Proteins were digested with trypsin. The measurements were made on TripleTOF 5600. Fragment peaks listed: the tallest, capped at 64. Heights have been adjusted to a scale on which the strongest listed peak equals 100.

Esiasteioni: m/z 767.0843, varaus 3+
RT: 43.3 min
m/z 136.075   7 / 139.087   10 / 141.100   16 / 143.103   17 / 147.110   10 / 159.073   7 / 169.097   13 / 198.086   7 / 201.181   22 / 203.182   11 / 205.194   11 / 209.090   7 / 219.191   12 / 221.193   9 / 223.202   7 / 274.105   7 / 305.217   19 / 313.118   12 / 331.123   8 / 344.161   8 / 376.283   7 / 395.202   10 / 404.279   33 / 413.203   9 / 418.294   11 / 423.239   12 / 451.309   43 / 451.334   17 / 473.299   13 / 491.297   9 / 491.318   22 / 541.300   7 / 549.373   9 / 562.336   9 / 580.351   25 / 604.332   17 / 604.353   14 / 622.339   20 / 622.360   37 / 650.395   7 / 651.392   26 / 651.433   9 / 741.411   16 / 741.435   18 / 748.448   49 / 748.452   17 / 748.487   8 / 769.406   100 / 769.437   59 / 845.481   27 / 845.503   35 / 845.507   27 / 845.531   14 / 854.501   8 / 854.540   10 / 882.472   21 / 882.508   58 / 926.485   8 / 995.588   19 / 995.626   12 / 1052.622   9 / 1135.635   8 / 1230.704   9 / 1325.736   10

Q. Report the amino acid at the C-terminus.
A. Residue: lysine (K).

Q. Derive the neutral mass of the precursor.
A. In daltons, 2298.231, from (m/z − 1.00728) × 3.

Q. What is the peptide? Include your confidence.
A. [iTRAQ8plex]-VSMFILGTGDEPPAEK[iTRAQ8plex]
Match confidence: 0.99
Not ruled out: none found

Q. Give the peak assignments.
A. 274.105 int TGD, 331.123 int GTGD, 376.283 a1, 404.279 b1, 451.309 y1, 473.299 b2-H2O, 491.318 b2, 580.351 y2, 604.353 b3-H2O, 622.360 b3, 651.392 y3, 748.452 y4, 769.437 b4, 845.503 y5, 882.508 b5, 995.588 b6, 1052.622 b7, 1135.635 b8-H2O

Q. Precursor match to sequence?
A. The calculated m/z is 767.0870, so the error is -3.5 ppm.

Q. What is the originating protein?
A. C2 domain-containing protein (MYOF, A0ABI7XJ63), residues 318 to 333.

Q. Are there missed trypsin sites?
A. Count: 0.